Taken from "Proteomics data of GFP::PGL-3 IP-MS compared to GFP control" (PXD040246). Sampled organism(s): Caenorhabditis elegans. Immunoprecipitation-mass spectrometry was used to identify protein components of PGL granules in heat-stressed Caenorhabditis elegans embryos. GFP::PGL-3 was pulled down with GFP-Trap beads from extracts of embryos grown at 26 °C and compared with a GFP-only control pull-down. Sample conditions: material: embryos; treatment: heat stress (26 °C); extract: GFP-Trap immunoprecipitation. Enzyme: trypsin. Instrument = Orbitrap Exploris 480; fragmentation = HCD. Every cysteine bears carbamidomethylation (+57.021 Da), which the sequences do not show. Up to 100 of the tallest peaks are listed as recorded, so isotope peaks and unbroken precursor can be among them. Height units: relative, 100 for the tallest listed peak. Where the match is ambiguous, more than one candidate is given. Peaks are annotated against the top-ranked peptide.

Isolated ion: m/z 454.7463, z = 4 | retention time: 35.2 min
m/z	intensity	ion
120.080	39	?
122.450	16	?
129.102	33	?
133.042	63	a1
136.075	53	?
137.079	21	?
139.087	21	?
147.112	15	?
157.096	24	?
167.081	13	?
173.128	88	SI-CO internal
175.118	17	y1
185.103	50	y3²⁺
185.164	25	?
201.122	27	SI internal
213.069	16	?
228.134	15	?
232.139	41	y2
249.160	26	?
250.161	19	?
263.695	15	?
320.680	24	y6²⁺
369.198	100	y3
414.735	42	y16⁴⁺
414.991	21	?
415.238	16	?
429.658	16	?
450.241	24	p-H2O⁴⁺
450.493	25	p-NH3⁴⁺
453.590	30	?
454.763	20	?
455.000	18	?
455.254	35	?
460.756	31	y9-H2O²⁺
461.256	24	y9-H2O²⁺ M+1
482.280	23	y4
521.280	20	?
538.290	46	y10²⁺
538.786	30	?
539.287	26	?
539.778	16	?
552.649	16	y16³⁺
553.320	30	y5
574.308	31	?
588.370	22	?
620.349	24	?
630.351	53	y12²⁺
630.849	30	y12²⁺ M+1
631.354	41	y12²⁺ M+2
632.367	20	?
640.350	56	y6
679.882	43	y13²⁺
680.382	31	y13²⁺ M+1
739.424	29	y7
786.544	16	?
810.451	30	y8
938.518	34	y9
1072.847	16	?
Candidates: {"CPSIVIAHQAVSALHGR": "99%"}
Formula: C78H130N26O22S | Theoretical neutral mass: 1814.9574 Da | Precursor error: -0.7 ppm | Explained intensity: 58% | Taxon: Caenorhabditis elegans | Precursor neutral mass: 1814.956 Da | Residues the ladder does not order: P2-I4, I6-A7